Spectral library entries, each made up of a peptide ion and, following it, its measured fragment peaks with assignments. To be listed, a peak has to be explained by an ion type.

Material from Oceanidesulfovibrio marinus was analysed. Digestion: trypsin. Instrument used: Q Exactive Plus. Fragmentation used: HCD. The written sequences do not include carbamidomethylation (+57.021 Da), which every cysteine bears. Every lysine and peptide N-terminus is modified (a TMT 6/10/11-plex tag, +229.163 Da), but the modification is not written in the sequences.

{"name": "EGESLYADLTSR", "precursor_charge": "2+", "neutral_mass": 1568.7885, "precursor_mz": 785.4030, "peak_mz": [136.076, 158.092, 175.119, 230.170, 245.124, 262.150, 331.218, 346.170, 350.132, 359.212, 363.197, 416.232, 476.282, 545.276, 632.309, 745.391, 776.394, 825.406, 908.459, 979.488, 1025.524, 1094.520, 1211.591], "RelativeIntensity": [0.30, 0.12, 0.47, 0.82, 0.13, 0.07, 0.10, 0.08, 0.06, 0.30, 0.06, 0.07, 1.00, 0.25, 0.15, 0.19, 0.28, 0.06, 0.11, 0.07, 0.16, 0.63, 0.14], "ion": ["imm Y", "y1-17", "y1", "cleaved tag", "y2-17", "y2", "a1", "y3-17", "int. YAD", "b1", "y3", "b2", "y4", "b3", "b4", "b5", "precursor-18^2", "y7", "b6", "b7", "y9", "b8", "y11"]}
Probability correct: 0.99

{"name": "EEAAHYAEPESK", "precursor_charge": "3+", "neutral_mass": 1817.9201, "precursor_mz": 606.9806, "peak_mz": [110.072, 136.076, 199.108, 201.087, 207.113, 209.092, 227.102, 230.170, 235.108, 273.134, 301.130, 314.136, 336.200, 345.205, 364.150, 372.165, 375.193, 376.276, 384.198, 463.308, 465.730, 488.255, 501.248, 559.292, 565.770, 574.345, 592.350, 600.980, 602.335, 630.330, 671.393, 689.403, 739.392, 767.388, 800.434, 818.445, 889.485, 930.450, 1001.485, 1052.544, 1130.534], "RelativeIntensity": [0.61, 0.22, 0.04, 0.01, 0.04, 0.03, 0.05, 0.06, 0.09, 0.01, 0.02, 0.01, 0.02, 0.23, 0.03, 0.01, 0.01, 0.09, 1.00, 0.28, 0.48, 0.04, 0.43, 0.10, 0.34, 0.02, 0.12, 0.02, 0.02, 0.60, 0.01, 0.97, 0.05, 0.22, 0.06, 0.13, 0.17, 0.03, 0.03, 0.06, 0.05], "ion": ["imm H", "imm Y", "int. EP-28", "int. EA", "int. YA-28", "int. EP-18", "int. EP", "cleaved tag", "int. YA", "int. HY-28", "int. HY", "int. PES", "y4-18^2", "y4^2", "int. YAE", "int. AHY", "b5-18^2", "y1", "b5^2", "y2", "b6^2", "b2", "b7^2", "b3", "b8^2", "y3-18", "y3", "precursor-18^3", "a4", "b4", "y4-18", "y4", "a5", "b5", "y5-18", "y5", "y6", "b6", "b7", "y7", "b8"]}
Probability correct: 0.99